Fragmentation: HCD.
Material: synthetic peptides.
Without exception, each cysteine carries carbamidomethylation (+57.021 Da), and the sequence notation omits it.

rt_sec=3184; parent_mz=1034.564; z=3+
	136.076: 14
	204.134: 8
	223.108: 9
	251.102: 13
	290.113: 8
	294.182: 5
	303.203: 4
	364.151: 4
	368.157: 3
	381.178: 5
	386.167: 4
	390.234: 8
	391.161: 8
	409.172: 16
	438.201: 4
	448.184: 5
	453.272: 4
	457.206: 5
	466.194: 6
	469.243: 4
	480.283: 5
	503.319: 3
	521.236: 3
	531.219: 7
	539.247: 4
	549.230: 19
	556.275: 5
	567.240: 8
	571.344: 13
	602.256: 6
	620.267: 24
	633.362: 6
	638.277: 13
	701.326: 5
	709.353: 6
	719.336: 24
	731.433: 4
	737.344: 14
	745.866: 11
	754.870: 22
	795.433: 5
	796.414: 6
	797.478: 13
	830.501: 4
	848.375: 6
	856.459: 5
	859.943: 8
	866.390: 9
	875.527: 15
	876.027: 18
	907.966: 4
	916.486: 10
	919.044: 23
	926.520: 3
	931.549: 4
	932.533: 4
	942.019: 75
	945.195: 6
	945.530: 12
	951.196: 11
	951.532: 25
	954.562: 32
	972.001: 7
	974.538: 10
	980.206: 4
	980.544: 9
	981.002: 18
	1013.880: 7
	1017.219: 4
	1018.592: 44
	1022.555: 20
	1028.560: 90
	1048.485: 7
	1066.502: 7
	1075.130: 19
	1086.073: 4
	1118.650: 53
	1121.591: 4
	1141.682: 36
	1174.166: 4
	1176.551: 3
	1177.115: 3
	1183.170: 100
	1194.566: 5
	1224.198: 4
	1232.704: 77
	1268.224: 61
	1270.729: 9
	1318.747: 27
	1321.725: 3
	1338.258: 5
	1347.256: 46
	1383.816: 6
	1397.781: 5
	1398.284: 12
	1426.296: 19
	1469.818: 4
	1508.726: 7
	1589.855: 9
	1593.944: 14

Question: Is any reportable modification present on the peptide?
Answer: Nope.

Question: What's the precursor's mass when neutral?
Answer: 3100.670 Da, i.e. (m/z − 1.00728) × 3.

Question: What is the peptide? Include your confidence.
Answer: {"YSGTGTAVESLQASRPILEPLTVEVLSVGK": "99%"}

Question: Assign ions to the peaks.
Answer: 136.076 is imm. Y, 204.134 is y2, 223.108 is a2, 251.102 is b2, 290.113 is b3-H2O, 303.203 is y3, 381.178 is a4, 390.234 is y4, 391.161 is b4-H2O, 409.172 is b4, 438.201 is a5, 448.184 is b5-H2O, 453.272 is int PILE, 466.194 is b5, 503.319 is y5, 539.247 is a6, 549.230 is b6-H2O, 567.240 is b6, 571.344 is y11²⁺, 620.267 is b7-H2O, 638.277 is b7, 709.353 is a8, 719.336 is b8-H2O, 731.433 is y7, 737.344 is b8, 745.866 is b15-H2O²⁺, 754.870 is b15²⁺, 797.478 is y15²⁺, 830.501 is y8, 848.375 is b9-H2O, 859.943 is b17²⁺, 866.390 is b9, 875.527 is y16²⁺, 876.027 is y16²⁺ isotope, 907.966 is b18-NH3²⁺, 916.486 is b18²⁺, 919.044 is y17²⁺, 931.549 is y9, 951.196 is y28³⁺, 951.532 is y28³⁺ isotope, 954.562 is y18²⁺, 972.001 is b19-H2O²⁺, 980.206 is y29³⁺, 980.544 is y29³⁺ isotope, 981.002 is b19²⁺, 1018.592 is y19²⁺, 1028.560 is precursor-H2O³⁺, 1048.485 is b11-H2O, 1066.502 is b11, 1075.130 is y20²⁺, 1086.073 is b21²⁺, 1118.650 is y21²⁺, 1141.682 is y11, 1174.166 is y22-H2O²⁺, 1176.551 is b12-H2O, 1177.115 is b23-H2O²⁺, 1183.170 is y22²⁺, 1194.566 is b12, 1224.198 is y23-NH3²⁺, 1232.704 is y23²⁺, 1268.224 is y24²⁺, 1270.729 is y12, 1318.747 is y25²⁺, 1338.258 is y26-H2O²⁺, 1347.256 is y26²⁺, 1383.816 is y13, 1397.781 is y27²⁺, 1398.284 is y27²⁺ isotope, 1426.296 is y28²⁺, 1469.818 is y29²⁺, 1508.726 is b15, 1593.944 is y15